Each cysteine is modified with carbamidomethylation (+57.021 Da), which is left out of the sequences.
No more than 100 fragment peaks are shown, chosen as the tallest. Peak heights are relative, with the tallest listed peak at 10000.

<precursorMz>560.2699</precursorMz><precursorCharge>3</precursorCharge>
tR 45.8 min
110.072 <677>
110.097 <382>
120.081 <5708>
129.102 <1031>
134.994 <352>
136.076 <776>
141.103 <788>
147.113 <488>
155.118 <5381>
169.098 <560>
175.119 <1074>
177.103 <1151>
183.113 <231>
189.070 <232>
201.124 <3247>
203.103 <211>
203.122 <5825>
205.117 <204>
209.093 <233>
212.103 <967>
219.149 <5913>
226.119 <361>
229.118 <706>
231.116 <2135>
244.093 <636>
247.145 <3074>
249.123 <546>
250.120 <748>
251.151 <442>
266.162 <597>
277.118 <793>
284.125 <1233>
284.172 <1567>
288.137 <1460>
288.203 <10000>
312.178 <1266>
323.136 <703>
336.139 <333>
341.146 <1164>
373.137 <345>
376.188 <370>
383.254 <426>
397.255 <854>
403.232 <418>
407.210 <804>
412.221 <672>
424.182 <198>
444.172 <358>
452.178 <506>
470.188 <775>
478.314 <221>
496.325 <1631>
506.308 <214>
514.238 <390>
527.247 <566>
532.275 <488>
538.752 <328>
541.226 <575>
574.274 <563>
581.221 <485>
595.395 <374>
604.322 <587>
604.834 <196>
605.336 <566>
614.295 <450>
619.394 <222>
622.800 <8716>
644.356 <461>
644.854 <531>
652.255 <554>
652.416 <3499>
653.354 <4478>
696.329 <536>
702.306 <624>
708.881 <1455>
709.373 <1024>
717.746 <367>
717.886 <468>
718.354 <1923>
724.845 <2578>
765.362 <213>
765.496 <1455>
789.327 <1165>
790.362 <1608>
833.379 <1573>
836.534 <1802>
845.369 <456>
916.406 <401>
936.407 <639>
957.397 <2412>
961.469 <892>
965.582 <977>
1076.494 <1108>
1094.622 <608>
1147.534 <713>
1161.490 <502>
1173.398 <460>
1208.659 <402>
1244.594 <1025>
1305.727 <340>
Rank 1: VMGFPADKDWEDIR
P(correct): 99%
PTMs: none | Theoretical neutral mass: 1677.7821 Da | Share of listed intensity explained: 47% | Bond coverage: 12 of 13 | Protein match: Cyclin-dependent kinase 19 (CDK19, Q9BWU1) | Species: Homo sapiens | Order not shown by the fragments: P5-A6
Explained peaks:
m/z 288.203: y2
m/z 622.800: y10++
m/z 203.122: a2
m/z 120.081: immonium F
m/z 201.124: int. DI-CO
m/z 724.845: y12++
m/z 231.116: b2
m/z 718.354: y5
m/z 790.362: y13++
m/z 833.379: y6
m/z 288.137: b3
m/z 284.125: int. PAD
m/z 1076.494: y8
m/z 175.119: y1
m/z 1244.594: y10
m/z 961.469: y7
m/z 141.103: int. PA-CO
m/z 1147.534: b10
m/z 229.118: int. DI
m/z 412.221: int. PADK
m/z 527.247: y13+++
m/z 574.274: b10++
m/z 169.098: int. PA
m/z 696.329: y11++
m/z 532.275: y4
m/z 614.295: y10-NH3++
m/z 403.232: y3
m/z 336.139: int. MGF
m/z 538.752: y8++
m/z 189.070: int. MG

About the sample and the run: The sample derives from Homo sapiens. Fragmentation mode: HCD.